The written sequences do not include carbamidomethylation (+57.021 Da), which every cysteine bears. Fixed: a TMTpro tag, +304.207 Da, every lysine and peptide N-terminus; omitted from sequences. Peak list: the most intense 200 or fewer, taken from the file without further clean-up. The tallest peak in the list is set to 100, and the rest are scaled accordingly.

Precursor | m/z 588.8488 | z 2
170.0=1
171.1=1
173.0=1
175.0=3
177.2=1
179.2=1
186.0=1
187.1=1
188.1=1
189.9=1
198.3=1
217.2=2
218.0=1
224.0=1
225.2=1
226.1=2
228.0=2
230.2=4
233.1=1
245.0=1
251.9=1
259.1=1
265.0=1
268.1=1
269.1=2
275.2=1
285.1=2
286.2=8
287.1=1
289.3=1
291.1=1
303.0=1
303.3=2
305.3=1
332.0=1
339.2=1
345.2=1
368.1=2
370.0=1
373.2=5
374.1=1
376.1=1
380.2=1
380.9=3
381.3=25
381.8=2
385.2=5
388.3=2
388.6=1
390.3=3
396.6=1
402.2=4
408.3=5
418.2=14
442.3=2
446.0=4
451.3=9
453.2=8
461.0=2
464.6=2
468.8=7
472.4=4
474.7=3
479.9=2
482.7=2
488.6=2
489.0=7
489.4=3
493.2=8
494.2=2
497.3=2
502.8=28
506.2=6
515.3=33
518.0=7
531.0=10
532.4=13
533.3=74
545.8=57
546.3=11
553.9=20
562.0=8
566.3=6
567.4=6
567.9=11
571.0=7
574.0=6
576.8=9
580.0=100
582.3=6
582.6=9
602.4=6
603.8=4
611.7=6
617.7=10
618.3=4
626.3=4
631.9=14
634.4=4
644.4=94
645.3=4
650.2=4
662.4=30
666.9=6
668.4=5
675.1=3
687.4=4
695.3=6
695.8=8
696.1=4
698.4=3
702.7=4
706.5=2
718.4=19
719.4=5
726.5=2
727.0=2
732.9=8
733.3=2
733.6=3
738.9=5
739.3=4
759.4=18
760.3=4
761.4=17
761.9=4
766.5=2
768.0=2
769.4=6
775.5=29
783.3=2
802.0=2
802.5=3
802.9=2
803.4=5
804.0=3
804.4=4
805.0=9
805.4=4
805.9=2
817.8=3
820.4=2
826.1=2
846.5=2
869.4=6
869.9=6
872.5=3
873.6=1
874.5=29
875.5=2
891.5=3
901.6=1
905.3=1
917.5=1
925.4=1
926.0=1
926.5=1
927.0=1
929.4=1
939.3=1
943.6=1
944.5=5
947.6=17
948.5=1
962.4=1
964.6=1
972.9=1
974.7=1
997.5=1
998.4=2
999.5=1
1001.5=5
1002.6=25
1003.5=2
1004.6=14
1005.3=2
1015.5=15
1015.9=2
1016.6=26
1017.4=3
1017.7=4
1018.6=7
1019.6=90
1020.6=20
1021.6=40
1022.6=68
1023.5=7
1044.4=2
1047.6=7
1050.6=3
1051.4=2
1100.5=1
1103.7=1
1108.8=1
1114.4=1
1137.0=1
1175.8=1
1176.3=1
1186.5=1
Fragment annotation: 175.0: y1 | 644.4: y6 | 759.4: y7 | 418.2: b1 | 533.3: b2 | 1002.6: b7 | 515.3: b2-18 | 390.3: a1 | 580.0: p-18(2+) | 645.3: y6 M+1 | 760.3: y7 M+1 | 1003.5: b7 M+1
Ranking: {"LDVAEGLR": 0.75}
Neutral mass: 1175.683 Da

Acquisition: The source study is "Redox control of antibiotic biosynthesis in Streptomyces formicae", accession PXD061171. The biological material was derived from Streptomyces formicae. Sample conditions: material: whole-cell biomass; medium: SFM agar; time: 5 days growth. The protease here was trypsin. MS instrument: Orbitrap Eclipse | fragmentation: CID. Fragment masses are of low resolution, good to about 0.5 m/z.